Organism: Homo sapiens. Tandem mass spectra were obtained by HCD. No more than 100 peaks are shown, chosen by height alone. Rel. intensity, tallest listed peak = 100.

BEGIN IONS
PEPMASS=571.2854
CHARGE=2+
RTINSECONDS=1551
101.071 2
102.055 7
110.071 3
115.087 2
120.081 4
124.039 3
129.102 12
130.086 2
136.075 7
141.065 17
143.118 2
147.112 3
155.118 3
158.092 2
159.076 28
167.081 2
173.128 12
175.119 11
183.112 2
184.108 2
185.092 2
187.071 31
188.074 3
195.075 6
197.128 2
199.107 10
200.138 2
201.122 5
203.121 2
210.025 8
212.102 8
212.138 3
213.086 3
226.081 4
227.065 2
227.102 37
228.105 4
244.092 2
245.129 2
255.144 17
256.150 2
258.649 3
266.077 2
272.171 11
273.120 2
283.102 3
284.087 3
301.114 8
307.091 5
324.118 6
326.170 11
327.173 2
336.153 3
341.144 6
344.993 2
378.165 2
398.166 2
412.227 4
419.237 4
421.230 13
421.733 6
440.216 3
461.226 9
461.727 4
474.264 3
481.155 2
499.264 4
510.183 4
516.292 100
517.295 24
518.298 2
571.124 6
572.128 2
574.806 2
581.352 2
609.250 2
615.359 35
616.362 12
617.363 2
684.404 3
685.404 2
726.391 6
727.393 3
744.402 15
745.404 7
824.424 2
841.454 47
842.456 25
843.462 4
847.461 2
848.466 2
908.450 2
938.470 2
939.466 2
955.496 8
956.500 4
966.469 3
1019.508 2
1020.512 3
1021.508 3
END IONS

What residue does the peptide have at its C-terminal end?
Arginine, R.

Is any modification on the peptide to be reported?
No reportable modification.

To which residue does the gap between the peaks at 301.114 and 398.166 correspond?
Subtraction gives 97.052, which matches the residue mass of proline (P) (97.053).

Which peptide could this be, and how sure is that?
GENPEVPFPR - secure

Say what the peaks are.
imm E: 102.055
imm F: 120.081
y1-NH3: 158.092
a2: 159.076
y1: 175.119
internal NP-CO: 184.108
b2: 187.071
b2 iso1: 188.074
internal VP: 197.128
internal PE-CO: 199.107
internal NP: 212.102
internal EN-H2O: 226.081
internal PE: 227.102
internal PE iso1: 228.105
internal EN: 244.092
internal PF: 245.129
y2-NH3: 255.144
y2-NH3 iso1: 256.150
y2: 272.171
a3: 273.120
b3-H2O: 283.102
b3-NH3: 284.087
b3: 301.114
internal PEV: 326.170
internal PEV iso1: 327.173
internal ENP: 341.144
b4: 398.166
y7-H2O 2+: 412.227
y3: 419.237
y7 2+: 421.230
y7 2+ iso1: 421.733
internal NPEV: 440.216
y4-NH3: 499.264
b5-NH3: 510.183
y4: 516.292
y4 iso1: 517.295
y4 iso2: 518.298
b6-NH3: 609.250
y5: 615.359
y5 iso1: 616.362
y5 iso2: 617.363
y6-H2O: 726.391
y6-H2O iso1: 727.393
y6: 744.402
y6 iso1: 745.404
y7-NH3: 824.424
y7: 841.454
y7 iso1: 842.456
y7 iso2: 843.462
y8-NH3: 938.470
y8-NH3 iso1: 939.466
y8: 955.496
y8 iso1: 956.500